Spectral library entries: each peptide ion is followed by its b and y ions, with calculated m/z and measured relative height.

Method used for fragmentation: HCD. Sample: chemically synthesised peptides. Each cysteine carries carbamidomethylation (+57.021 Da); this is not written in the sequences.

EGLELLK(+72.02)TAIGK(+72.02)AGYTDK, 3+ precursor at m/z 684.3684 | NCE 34
147.113; 7 y1
187.071; 7 b2
262.140; 12 y2
300.155; 10 b3
327.658; 1 y6²⁺
363.187; 21 y3
427.716; 4 y7²⁺
428.245; 3 b7²⁺
429.198; 8 b4
456.227; 2 y8²⁺
478.769; 1 b8²⁺
512.769; 3 y9²⁺
514.287; 5 b9²⁺
526.251; 10 y4
542.282; 13 b5
548.288; 1 y10²⁺
583.272; 41 y5
654.309; 56 y6
655.366; 12 b6
698.870; 1 y12²⁺
854.425; 17 y7
855.482; 4 b7
911.447; 100 y8
956.530; 5 b8
1024.531; 39 y9
1027.567; 5 b9
1095.568; 15 y10
1140.651; 1 b10
1196.616; 15 y11
1396.732; 1 y12

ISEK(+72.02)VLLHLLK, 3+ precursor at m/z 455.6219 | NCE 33
147.113; 75 y1
201.123; 21 b2
260.197; 25 y2
330.166; 18 b3
373.281; 40 y3
510.340; 63 y4
518.350; 21 y8²⁺
530.282; 10 b4
623.424; 52 y5
626.387; 11 y10²⁺
629.350; 10 b5
736.508; 100 y6
742.435; 9 b6
835.576; 97 y7
1035.693; 36 y8

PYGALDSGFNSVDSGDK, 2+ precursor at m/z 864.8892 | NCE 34
147.113; 43 y1
261.123; 43 b2
318.145; 100 b3
389.182; 54 b4
406.193; 62 y4
521.220; 58 y5
617.293; 24 b6
707.321; 34 y7
1112.485; 33 y11
1227.512; 30 y12

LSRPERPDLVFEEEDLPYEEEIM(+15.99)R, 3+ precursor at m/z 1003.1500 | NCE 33
175.119; 18 y1
201.123; 3 b2
357.224; 18 b3
370.214; 3 b6²⁺
435.238; 3 y3
476.254; 79 b8²⁺
532.796; 10 b9²⁺
541.745; 6 y8²⁺
564.281; 4 y4
582.330; 10 b10²⁺
583.320; 8 b5
655.864; 9 b11²⁺
693.324; 4 y5
720.386; 13 b12²⁺
784.907; 15 b13²⁺
849.428; 10 b14²⁺
906.942; 100 b15²⁺
951.501; 7 b8
963.484; 33 b16²⁺
1082.482; 19 y8
1158.063; 8 b19²⁺
1195.566; 12 y9
1222.584; 7 b20²⁺
1287.106; 12 b21²⁺

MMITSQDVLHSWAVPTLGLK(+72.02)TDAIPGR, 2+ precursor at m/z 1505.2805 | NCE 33
175.119; 23 y1
263.088; 9 b2
329.193; 41 y3
376.172; 13 b3
513.314; 45 y5
628.341; 10 y6
807.338; 12 b7
1099.611; 11 y10
1156.549; 26 b10
1243.581; 16 b11
1410.795; 100 y13
1429.660; 11 b12
1500.697; 19 b13
1509.864; 12 y14
1580.901; 26 y15
1599.766; 25 b14
1766.980; 9 y16
1854.012; 17 y17
1991.071; 10 y18

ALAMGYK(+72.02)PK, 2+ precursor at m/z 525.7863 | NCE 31
147.113; 8 y1
185.128; 100 b2
244.166; 44 y2
256.166; 50 b3
332.687; 1 y5²⁺
387.206; 1 b4
398.207; 5 y6²⁺
433.726; 1 y7²⁺
444.228; 1 b5
444.282; 17 y3
607.345; 7 y4
664.366; 69 y5
795.407; 43 y6
866.444; 70 y7
904.460; 2 b8
979.528; 2 y8

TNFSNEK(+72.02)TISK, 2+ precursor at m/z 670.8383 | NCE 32
147.113; 60 y1
216.098; 100 b2
234.145; 57 y2
347.229; 12 y3
363.166; 27 b3
447.204; 4 b7²⁺
448.277; 27 y4
563.293; 16 y9²⁺
648.393; 26 y5
777.435; 10 y6
891.478; 26 y7
978.510; 51 y8
994.448; 1 b8
1125.579; 34 y9
1194.564; 2 b10